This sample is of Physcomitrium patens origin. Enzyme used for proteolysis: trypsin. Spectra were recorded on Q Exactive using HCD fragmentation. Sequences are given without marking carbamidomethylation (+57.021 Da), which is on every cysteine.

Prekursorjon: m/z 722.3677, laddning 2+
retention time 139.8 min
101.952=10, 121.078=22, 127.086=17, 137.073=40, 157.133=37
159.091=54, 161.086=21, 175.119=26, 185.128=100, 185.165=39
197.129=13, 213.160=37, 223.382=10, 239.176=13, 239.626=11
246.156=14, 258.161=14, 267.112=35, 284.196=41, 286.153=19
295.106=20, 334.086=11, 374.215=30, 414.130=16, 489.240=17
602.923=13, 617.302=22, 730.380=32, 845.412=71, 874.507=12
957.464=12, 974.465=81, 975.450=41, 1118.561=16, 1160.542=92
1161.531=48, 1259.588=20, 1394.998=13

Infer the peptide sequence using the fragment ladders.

For the precursor at m/z 722.3677 in charge state 2+, the neutral mass is 1442.721 Da.

The y series is read from the C-terminus and starts from water plus a proton (19.018):
y1 175.119: +156.101 = R
y2 246.156: +71.037 = A
y3 374.215: +128.059 = Q
y4 489.240: +115.025 = D
y5 617.302: +128.062 = Q
y6 730.380: +113.078 = L/I
y7 845.412: +115.032 = D
y8 974.465: +129.053 = E
y9 1160.542: +186.077 = W
Subtract the last y ion from the whole peptide (MH+): 283.19 = a gap (residues unknown)

For the b series, read from the N-terminus and start from a proton (1.007):
b2 185.128: +184.121 = a gap that may be A + L/I (this step gives no order)
b3 284.196: +99.068 = V

Combined: <184.121>VWEDLQDQAR. These steps give only the mass of each gap. Each L may be isoleucine.

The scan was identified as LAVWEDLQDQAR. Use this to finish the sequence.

The gap of 184.121 is LA, calculated 184.121.
Its calculated mass is 1442.715 Da, and the precursor gives 1442.721.

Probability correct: 0.99
Fragment ions:
175.119  y1
246.156  y2
374.215  y3
489.240  y4
617.302  y5
730.380  y6
845.412  y7
974.465  y8
1160.542  y9
1259.588  y10
185.128  b2
284.196  b3
157.133  a2
258.161  int. VW-28
286.153  int. VW
159.091  imm. W